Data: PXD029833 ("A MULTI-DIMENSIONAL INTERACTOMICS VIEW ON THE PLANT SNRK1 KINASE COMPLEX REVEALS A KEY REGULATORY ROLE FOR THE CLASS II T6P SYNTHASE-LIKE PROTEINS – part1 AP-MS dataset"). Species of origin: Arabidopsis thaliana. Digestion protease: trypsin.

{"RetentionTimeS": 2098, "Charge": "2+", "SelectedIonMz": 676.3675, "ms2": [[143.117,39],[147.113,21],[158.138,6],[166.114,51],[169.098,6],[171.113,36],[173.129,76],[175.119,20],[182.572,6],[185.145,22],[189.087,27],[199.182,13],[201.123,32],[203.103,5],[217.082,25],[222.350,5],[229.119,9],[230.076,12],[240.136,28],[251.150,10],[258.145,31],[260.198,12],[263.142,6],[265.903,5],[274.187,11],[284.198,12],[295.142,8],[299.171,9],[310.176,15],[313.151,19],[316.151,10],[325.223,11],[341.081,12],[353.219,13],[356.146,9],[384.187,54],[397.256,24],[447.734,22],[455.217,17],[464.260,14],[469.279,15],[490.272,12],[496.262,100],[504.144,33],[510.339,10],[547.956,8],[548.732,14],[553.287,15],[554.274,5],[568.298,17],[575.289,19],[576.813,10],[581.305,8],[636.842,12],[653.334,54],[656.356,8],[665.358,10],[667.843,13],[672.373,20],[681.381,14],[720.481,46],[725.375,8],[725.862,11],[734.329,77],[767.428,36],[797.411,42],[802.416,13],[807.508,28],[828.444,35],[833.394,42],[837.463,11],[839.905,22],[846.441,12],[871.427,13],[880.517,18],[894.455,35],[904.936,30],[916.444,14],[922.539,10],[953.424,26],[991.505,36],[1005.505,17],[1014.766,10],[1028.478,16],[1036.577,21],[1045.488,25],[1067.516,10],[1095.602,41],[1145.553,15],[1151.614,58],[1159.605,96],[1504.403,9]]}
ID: SLDNDSPLLHLK (99%)
Modified residues: none
Error: +4.5 ppm
Explained intensity: 18%
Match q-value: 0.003
Measured neutral mass: 1350.720 Da
Termini: one end was not made by the enzyme
Order not shown by the fragments: S1-L2, P7-L8
Ion assignments:
147.113 → y1
173.129 → a2
201.123 → b2
260.198 → y2
316.151 → b3
397.256 → y3
510.339 → y4
667.843 → p-NH3++
720.481 → y6
807.508 → y7
922.539 → y8
1036.577 → y9
1151.614 → y10